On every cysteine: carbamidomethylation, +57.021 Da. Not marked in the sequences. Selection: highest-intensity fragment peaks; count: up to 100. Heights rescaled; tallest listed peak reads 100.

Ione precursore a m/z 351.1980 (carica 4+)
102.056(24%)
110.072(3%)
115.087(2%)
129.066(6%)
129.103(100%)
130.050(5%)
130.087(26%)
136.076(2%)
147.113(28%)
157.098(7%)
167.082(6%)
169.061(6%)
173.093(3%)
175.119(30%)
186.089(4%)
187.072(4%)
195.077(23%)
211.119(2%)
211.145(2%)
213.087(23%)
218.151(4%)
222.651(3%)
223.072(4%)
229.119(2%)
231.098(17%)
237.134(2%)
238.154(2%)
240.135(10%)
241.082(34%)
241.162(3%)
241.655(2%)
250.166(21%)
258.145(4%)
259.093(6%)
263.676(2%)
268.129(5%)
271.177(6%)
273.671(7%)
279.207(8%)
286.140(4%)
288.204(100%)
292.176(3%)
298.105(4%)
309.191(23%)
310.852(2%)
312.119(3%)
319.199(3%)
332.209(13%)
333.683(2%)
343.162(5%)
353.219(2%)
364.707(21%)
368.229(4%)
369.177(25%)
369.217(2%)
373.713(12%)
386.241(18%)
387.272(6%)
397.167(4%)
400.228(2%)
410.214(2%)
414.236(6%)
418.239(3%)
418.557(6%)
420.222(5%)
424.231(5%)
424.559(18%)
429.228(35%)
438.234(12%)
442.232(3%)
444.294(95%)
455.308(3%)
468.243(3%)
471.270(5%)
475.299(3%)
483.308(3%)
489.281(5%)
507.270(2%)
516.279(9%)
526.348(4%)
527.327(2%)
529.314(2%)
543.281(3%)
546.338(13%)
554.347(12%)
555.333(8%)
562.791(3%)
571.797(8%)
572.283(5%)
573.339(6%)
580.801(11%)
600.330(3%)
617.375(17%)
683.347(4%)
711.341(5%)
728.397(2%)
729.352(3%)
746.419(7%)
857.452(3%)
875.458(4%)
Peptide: IKEGVEEAARTAK
Confidence in the match: 99%
Other possibilities: none found
PTMs: none
Elemental formula: C59H104N18O21
Theoretical neutral mass: 1400.7623 Da
Bonds covered: 10 of 12
Species: Mus musculus
Neutral mass: 1400.763 Da
Order taken from the database: I1-K2, G4-V5
Peaks accounted for: 147.113 is y1 +K; 218.151 is y2 +A; 319.199 is y3 +T; 475.299 is y4 +R; 238.154 is y4 2+; 546.338 is y5 +A; 273.671 is y5 2+; 617.375 is y6 +A; 309.191 is y6 2+; 746.419 is y7 +E; 373.713 is y7 2+; 875.458 is y8 +E; 438.234 is y8 2+; 516.279 is y10 2+ +GV; 580.801 is y11 2+ +E; 129.103 is y1-H2O; 130.087 is y1-NH3; 529.314 is y5-NH3; 364.707 is y7-H2O 2+; 857.452 is y8-H2O; 429.228 is y8-H2O 2+; 507.270 is y10-H2O 2+; 571.797 is y11-H2O 2+; 572.283 is y11-NH3 2+; 353.219 is b3-H2O; 268.129 is internal EGV-H2O; 286.140 is internal EGV; 400.228 is internal AART; 414.236 is internal KEGV; 102.056 is Imm-E

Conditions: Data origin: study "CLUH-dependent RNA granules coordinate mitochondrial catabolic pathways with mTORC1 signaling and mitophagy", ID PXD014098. The sample under study is from Mus musculus. Digestion: trypsin. Mass spectrometer Q Exactive, fragmentation HCD.